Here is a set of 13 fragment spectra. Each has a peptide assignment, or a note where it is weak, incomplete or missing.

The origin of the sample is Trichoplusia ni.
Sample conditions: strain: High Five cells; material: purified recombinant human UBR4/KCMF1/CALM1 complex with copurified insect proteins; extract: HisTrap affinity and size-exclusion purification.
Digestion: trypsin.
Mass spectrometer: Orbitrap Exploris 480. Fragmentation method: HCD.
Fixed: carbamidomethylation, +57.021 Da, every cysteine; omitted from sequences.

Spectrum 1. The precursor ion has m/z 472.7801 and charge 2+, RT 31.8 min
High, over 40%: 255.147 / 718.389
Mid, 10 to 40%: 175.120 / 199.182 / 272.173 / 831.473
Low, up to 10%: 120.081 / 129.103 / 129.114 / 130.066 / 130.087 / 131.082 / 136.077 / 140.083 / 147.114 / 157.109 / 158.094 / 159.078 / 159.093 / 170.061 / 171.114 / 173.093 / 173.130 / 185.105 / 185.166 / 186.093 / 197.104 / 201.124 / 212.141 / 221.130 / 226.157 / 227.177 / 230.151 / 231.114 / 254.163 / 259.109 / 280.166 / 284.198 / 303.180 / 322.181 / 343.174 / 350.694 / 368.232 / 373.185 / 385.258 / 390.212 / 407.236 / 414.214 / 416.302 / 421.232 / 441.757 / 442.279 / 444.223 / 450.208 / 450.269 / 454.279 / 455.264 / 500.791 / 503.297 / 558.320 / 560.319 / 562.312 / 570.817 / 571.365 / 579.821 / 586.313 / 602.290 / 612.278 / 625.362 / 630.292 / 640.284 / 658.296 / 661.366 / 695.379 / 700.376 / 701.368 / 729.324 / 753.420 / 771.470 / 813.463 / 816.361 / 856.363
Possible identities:
- LLGTGLSGAR - 99%
Molecular formula: C40H73N13O13
Precursor mass error: +0.6 ppm
Explained intensity: 38%
Protein's organism: Trichoplusia ni
Peak assignments:
129.114	imm R
157.109	y1-H2O
158.094	y1-NH3
175.120	y1
199.182	a2
227.177	b2
284.198	b3
303.180	y3
322.181	y7-H2O++
350.694	y8-H2O++
373.185	y4-NH3
390.212	y4
407.236	y9-H2O++
503.297	y5
560.319	y6
661.366	y7
700.376	y8-H2O
701.368	y8-NH3
718.389	y8
813.463	y9-H2O
831.473	y9

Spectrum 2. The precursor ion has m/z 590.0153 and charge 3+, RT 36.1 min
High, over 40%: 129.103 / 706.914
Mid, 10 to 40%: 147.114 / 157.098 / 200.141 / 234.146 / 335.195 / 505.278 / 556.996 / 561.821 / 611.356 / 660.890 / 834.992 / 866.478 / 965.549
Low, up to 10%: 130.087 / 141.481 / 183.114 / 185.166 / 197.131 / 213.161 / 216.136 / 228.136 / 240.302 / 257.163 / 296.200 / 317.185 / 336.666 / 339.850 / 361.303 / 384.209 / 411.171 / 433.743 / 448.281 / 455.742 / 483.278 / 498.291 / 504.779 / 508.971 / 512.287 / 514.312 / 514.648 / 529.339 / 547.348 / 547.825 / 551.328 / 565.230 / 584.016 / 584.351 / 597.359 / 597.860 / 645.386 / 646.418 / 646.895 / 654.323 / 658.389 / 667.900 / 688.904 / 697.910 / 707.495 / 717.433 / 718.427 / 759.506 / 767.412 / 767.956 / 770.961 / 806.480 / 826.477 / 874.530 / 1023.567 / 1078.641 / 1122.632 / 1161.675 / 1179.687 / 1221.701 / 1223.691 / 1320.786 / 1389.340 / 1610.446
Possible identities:
- VGAKPGREVDLVVITSK - 99%
Molecular formula: C78H138N22O24
Precursor mass error: -0.8 ppm
Explained intensity: 82%
Protein's organism: Trichoplusia ni
Peak assignments:
129.103	a2
130.087	y1-NH3
147.114	y1
157.098	b2
185.166	int. LV-CO
200.141	a3
213.161	int. LV
216.136	y2-H2O
228.136	b3
234.146	y2
257.163	int. GAK
317.185	y3-H2O
335.195	y3
448.281	y4
505.278	b10++
514.312	y14+++
514.648	y14+++ isotope
529.339	y5-H2O
547.348	y5
556.996	y16+++
561.821	b11++
584.016	precursor-H2O+++
584.351	precursor-H2O+++ isotope
611.356	b12++
646.418	y6
654.323	int. PGREVD
658.389	y12++
660.890	b13++
697.910	y13-H2O++
706.914	y13++
717.433	b14++
759.506	y7
767.956	b15++
770.961	y14++
806.480	y15++
826.477	y16-NH3++
834.992	y16++
874.530	y8
1122.632	b11
1221.701	b12

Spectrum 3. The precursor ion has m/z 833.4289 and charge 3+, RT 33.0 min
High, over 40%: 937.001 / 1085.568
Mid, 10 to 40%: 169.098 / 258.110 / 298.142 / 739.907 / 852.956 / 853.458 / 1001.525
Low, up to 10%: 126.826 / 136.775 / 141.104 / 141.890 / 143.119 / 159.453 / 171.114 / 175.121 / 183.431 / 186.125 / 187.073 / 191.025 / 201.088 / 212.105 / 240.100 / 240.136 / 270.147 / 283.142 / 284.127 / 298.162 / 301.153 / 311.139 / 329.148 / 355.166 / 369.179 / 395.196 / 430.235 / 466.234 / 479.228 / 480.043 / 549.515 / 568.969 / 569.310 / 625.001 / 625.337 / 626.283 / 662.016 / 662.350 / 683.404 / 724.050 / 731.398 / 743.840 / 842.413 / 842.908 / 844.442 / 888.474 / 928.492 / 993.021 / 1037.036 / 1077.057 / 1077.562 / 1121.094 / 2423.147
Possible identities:
- EGAAPAEPAPEPARGHASTAVWVAR - 90%
Molecular formula: C109H168N34O34
Precursor mass error: +7.5 ppm
Explained intensity: 81%
Protein's organism: Trichoplusia ni
Peak assignments:
141.104	int. AP-CO
143.119	int. AV-CO
169.098	int. AP
171.114	int. AV
175.121	y1
187.073	b2
201.088	int. AE
240.100	b3-H2O
240.136	int. AAP
258.110	b3
298.142	int. PAE
301.153	a4
311.139	b4-H2O
329.148	b4
369.179	int. APAE
395.196	int. PAEP
466.234	int. PAEPA
479.228	b6-H2O
626.283	b7
731.398	y14-NH3++
739.907	y14++
844.442	y16-NH3++
852.956	y16++
853.458	y16++ isotope
888.474	y17++
928.492	y18-NH3++
937.001	y18++
1001.525	y19++
1037.036	y20++
1077.057	y21-NH3++
1077.562	y21-NH3++ isotope
1085.568	y21++
1121.094	y22++

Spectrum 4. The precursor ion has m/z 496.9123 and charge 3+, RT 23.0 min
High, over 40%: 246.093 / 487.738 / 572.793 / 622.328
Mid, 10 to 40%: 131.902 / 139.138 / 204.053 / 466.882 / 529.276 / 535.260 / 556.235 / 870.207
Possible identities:
- MNVSAEGSPGRVER - 60%
Peak assignments:
246.093	b2
529.276	y10++
572.793	y11++
622.328	y12++

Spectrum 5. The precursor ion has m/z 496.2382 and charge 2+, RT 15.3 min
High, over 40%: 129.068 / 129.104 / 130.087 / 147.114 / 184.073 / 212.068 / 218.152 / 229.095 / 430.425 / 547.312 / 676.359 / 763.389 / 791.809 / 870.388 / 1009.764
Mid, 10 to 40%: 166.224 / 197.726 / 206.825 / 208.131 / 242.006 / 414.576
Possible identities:
- NNSESELAK - 99%
Molecular formula: C39H66N12O18
Precursor mass error: +0.0 ppm
Explained intensity: 55%
Protein's organism: Trichoplusia ni
Peak assignments:
129.104	y1-H2O
130.087	y1-NH3
147.114	y1
212.068	b2-NH3
218.152	y2
229.095	b2
547.312	y5
676.359	y6
763.389	y7

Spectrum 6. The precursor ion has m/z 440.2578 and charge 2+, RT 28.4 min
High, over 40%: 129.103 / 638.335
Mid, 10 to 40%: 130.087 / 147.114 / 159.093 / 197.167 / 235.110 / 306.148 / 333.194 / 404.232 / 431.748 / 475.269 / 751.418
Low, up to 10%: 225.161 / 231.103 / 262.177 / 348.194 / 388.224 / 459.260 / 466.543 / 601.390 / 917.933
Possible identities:
- KLYAAWK - 99%
Molecular formula: C44H66N10O9
Precursor mass error: -0.4 ppm
Explained intensity: 88%
Protein's organism: Trichoplusia ni
Peak assignments:
129.103	y1-H2O
130.087	y1-NH3
147.114	y1
159.093	imm W
225.161	b2-NH3
235.110	int. YA
306.148	int. YAA
333.194	y2
348.194	int. LYA
388.224	b3-NH3
404.232	y3
431.748	precursor-NH3++
459.260	b4-NH3
475.269	y4
638.335	y5
751.418	y6

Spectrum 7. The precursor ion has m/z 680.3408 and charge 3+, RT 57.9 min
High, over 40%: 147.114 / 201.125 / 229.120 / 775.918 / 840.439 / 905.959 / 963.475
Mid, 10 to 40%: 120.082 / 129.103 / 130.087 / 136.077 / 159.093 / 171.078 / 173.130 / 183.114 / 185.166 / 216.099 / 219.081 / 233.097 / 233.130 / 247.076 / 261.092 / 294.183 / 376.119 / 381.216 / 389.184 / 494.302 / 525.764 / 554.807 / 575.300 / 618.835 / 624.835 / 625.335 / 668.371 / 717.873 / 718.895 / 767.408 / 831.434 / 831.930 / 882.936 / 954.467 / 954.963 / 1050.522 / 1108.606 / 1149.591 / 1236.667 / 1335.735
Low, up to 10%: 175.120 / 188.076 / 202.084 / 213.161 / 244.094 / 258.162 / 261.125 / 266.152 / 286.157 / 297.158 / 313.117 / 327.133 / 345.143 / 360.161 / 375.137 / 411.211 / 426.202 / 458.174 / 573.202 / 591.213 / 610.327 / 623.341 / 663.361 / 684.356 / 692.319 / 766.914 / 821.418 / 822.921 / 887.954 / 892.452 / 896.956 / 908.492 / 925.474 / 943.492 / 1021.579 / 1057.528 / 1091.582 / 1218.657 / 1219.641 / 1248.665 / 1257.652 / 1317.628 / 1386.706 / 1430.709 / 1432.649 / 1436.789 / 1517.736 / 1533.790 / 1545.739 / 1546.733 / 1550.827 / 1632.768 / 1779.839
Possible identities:
- IDMENTVQSLREELSFK - 99%
Molecular formula: C87H143N23O31S
Precursor mass error: -1.7 ppm
Explained intensity: 71%
Protein's organism: Trichoplusia ni
Peak assignments:
120.082	imm F
129.103	y1-H2O
130.087	y1-NH3
147.114	y1
201.125	a2
216.099	int. NT
219.081	int. DM-CO
229.120	b2
233.097	int. ME-CO
244.094	int. EN
247.076	int. DM
261.092	int. ME
294.183	y2
327.133	int. ENT-H2O
345.143	int. ENT
360.161	b3
375.137	int. MEN
376.119	int. DME
381.216	y3
494.302	y4
554.807	y9++
610.327	y10-NH3++
618.835	y10++
623.341	y5
668.371	y11++
718.895	y12++
766.914	y13-H2O++
767.408	y13-NH3++
775.918	y13++
831.434	y14-H2O++
831.930	y14-NH3++
840.439	y14++
896.956	y15-H2O++
905.959	y15++
908.492	y7
954.467	y16-H2O++
954.963	y16-NH3++
963.475	y16++
1021.579	y8
1091.582	y9-NH3
1108.606	y9
1218.657	y10-H2O
1219.641	y10-NH3
1236.667	y10
1335.735	y11
1436.789	y12
1517.736	a13
1533.790	y13-NH3
1545.739	b13
1546.733	b13 isotope
1550.827	y13

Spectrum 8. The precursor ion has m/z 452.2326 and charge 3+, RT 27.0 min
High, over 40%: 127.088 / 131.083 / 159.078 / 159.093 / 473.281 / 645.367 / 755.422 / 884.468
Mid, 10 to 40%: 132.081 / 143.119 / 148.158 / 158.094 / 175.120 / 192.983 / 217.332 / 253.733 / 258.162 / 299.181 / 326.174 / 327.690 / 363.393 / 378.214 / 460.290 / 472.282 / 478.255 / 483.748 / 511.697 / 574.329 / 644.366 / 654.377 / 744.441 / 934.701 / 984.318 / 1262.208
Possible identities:
- VWNAETGHAITR - 99%
Molecular formula: C59H91N19O18
Precursor mass error: -2.2 ppm
Explained intensity: 37%
Protein's organism: Trichoplusia ni
Peak assignments:
158.094	y1-NH3
159.093	imm W
175.120	y1
258.162	a2
299.181	y5++
327.690	y6++
378.214	y7++
460.290	y4
478.255	y9++
654.377	y6
755.422	y7
884.468	y8

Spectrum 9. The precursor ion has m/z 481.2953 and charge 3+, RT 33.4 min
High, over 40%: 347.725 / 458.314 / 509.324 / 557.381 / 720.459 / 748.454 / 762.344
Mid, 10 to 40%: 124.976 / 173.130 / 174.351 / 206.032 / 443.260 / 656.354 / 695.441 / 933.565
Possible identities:
- RALPAPAAHVALVR - 90%
Molecular formula: C65H112N22O15
Precursor mass error: -2.5 ppm
Explained intensity: 69%
Protein's organism: Trichoplusia ni
Peak assignments:
347.725	y6++
443.260	b9++
458.314	y4
509.324	b5
557.381	y5
720.459	a8
748.454	b8
933.565	y9

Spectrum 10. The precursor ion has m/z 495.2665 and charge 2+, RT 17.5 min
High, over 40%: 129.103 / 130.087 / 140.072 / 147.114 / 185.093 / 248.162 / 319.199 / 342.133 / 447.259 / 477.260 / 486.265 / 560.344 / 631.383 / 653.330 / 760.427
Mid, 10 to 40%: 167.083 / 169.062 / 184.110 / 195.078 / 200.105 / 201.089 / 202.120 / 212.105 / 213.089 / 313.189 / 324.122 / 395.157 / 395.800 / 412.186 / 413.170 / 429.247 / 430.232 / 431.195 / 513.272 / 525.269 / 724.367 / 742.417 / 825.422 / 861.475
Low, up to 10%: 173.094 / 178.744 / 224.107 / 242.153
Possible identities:
- QTEALQATK - 99%
Molecular formula: C41H72N12O16
Precursor mass error: -0.5 ppm
Explained intensity: 78%
Protein's organism: Trichoplusia ni
Peak assignments:
129.103	y1-H2O
130.087	y1-NH3
147.114	y1
173.094	int. AT
200.105	int. QA
201.089	int. EA
202.120	a2
212.105	b2-H2O
213.089	b2-NH3
242.153	int. LQ
248.162	y2
313.189	int. ALQ
319.199	y3
342.133	b3-NH3
412.186	b4-H2O
413.170	b4-NH3
429.247	y4-H2O
430.232	y4-NH3
447.259	y4
486.265	precursor-H2O++
525.269	b5-H2O
560.344	y5
631.383	y6
653.330	b6-H2O
724.367	b7-H2O
742.417	y7-H2O
760.427	y7
825.422	b8-H2O
861.475	y8

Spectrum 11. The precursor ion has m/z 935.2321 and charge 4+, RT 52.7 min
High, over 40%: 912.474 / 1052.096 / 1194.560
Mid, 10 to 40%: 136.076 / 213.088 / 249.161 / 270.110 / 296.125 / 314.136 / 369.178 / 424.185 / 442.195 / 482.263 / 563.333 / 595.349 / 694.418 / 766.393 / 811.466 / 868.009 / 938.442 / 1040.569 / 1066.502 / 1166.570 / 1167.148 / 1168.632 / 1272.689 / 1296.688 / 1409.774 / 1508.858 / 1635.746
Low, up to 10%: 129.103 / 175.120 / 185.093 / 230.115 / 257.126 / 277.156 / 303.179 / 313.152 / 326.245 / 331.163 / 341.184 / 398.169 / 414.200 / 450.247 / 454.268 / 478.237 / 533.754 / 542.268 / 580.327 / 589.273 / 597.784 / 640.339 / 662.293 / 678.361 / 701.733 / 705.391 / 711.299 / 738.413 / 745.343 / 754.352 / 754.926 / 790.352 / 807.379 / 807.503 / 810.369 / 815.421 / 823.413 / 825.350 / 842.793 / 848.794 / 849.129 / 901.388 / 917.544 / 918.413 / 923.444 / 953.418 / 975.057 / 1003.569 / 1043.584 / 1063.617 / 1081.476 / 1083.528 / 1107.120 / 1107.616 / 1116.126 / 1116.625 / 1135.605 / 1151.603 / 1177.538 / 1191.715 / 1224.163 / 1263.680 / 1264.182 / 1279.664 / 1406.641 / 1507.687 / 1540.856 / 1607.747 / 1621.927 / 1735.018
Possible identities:
- IYFRGEGDQQPDTQPGDVIIVLQQKPHDIFQR - 99%
Molecular formula: C167H257N47O51
Precursor mass error: +0.8 ppm
Explained intensity: 83%
Protein's organism: Trichoplusia ni
Peak assignments:
136.076	imm Y
175.120	y1
185.093	int. PD-CO
213.088	int. PD
230.115	int. TQ
249.161	a2
257.126	int. QQ
270.110	int. PGD
277.156	b2
296.125	int. PDT-H2O
303.179	y2
314.136	int. PDT
326.245	int. VII
369.178	int. PGDV
398.169	int. QPGD
442.195	int. QPDT
450.247	y3
482.263	int. PGDVI
533.754	b9++
563.333	y4
580.327	b4
589.273	b10-NH3++
595.349	int. PGDVII
597.784	b10++
640.339	y10-NH3++
678.361	y5
701.733	y18+++
705.391	y11++
745.343	b13-H2O++
754.352	b13++
754.926	y12++
766.393	b6
811.466	y13++
815.421	y6
823.413	b7
848.794	y22+++
849.129	y22+++ isotope
868.009	y14++
912.474	y7
917.544	y15++
938.442	b8
975.057	y16++
1003.569	y17++
1040.569	y8
1043.584	y18-NH3++
1052.096	y18++
1066.502	b9
1107.120	y19-H2O++
1107.616	y19-NH3++
1116.126	y19++
1116.625	y19++ isotope
1151.603	y9-NH3
1166.570	a10
1168.632	y9
1177.538	b10-NH3
1194.560	b10
1224.163	y21++
1263.680	y22-H2O++
1264.182	y22-NH3++
1272.689	y22++
1279.664	y10-NH3
1296.688	y10
1406.641	b12
1409.774	y11
1507.687	b13
1607.747	a14
1621.927	y13
1635.746	b14
1735.018	y14

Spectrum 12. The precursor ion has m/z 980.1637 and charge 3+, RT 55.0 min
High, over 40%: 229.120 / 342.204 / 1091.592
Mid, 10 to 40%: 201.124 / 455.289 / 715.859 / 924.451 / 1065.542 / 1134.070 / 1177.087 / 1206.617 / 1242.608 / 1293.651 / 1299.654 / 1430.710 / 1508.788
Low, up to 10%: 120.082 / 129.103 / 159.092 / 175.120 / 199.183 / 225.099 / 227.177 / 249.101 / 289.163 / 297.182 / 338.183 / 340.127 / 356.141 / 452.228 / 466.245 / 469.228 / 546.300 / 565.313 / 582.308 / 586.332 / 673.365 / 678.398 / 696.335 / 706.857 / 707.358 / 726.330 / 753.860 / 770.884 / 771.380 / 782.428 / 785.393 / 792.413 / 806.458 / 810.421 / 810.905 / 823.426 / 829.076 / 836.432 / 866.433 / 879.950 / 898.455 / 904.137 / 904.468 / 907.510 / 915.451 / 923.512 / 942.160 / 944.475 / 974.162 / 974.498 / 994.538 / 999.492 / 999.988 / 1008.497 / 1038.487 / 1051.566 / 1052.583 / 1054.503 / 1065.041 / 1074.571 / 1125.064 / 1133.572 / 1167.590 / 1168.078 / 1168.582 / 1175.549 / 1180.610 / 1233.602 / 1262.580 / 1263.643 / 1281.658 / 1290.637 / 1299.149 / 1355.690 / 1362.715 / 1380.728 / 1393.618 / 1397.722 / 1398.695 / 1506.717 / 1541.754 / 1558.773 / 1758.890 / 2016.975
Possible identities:
- DLLLMSHLQETVQHSDPSTQILYNR - 99%
Molecular formula: C127H204N36O42S
Precursor mass error: +1.3 ppm
Explained intensity: 90%
Protein's organism: Trichoplusia ni
Peak assignments:
175.120	y1
199.183	int. LL-CO
201.124	a2
225.099	int. SH
227.177	int. LL
229.120	b2
289.163	y2
338.183	int. SHL
340.127	int. HSD
342.204	b3
356.141	int. MSH
452.228	y3
455.289	b4
466.245	int. SHLQ
469.228	int. LMSH
546.300	y9++
565.313	y4
586.332	b5
673.365	b6
678.398	y5
706.857	y12-H2O++
707.358	y12-H2O++ isotope
715.859	y12++
770.884	y13-H2O++
771.380	y13-NH3++
782.428	a7
792.413	b7-H2O
806.458	y6
810.421	b7
823.426	b14++
866.433	y22+++
879.950	y15++
904.137	y23+++
904.468	y23+++ isotope
907.510	y7
915.451	b16-H2O++
923.512	b8
924.451	b16++
944.475	y16++
974.162	precursor-H2O+++
974.498	precursor-NH3+++
994.538	y8
999.492	y17-H2O++
999.988	y17-NH3++
1008.497	y17++
1051.566	b9
1065.041	y18++
1065.542	y18++ isotope
1074.571	y9-NH3
1091.592	y9
1125.064	y19-NH3++
1133.572	y19++
1134.070	y19++ isotope
1168.078	y20-H2O++
1168.582	y20-NH3++
1177.087	y20++
1180.610	b10
1206.617	y10
1233.602	y21-H2O++
1242.608	y21++
1263.643	b11-H2O
1281.658	b11
1290.637	y22-NH3++
1293.651	y11
1299.149	y22++
1299.654	y22++ isotope
1355.690	y23++
1362.715	b12-H2O
1380.728	b12
1430.710	y12
1508.788	b13
1541.754	y13-NH3
1558.773	y13
1758.890	y15

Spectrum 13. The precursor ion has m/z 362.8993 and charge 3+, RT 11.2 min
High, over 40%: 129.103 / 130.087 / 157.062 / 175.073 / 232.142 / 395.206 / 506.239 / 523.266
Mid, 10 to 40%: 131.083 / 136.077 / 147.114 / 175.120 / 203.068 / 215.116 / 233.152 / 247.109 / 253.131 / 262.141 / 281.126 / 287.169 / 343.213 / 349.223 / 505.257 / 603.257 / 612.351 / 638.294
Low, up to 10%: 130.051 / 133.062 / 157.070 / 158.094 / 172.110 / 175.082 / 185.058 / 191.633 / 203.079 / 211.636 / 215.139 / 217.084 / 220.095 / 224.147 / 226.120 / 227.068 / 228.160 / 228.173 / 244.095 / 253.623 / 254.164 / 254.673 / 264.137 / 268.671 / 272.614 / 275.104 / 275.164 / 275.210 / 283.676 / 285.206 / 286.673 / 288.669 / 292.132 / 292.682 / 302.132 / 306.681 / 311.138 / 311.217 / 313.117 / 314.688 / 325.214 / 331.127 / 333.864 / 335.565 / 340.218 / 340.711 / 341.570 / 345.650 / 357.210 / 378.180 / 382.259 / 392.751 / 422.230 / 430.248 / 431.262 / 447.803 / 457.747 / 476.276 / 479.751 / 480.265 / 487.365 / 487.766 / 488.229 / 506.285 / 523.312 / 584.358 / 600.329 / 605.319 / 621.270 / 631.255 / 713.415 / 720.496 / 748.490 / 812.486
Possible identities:
- RKPM(ox)ALVKK - 90%
Molecular formula: C48H91N15O11S
Precursor mass error: +1.6 ppm
Explained intensity: 16%
Protein's organism: Trichoplusia ni
Peak assignments:
129.103	y1-H2O
130.087	y1-NH3
147.114	y1
191.633	b3++
275.210	y2
285.206	b2
341.570	precursor-CH4SO+++
357.210	b6++
382.259	b3
487.365	y4
600.329	b5
713.415	b6
748.490	b7-CH4SO
812.486	b7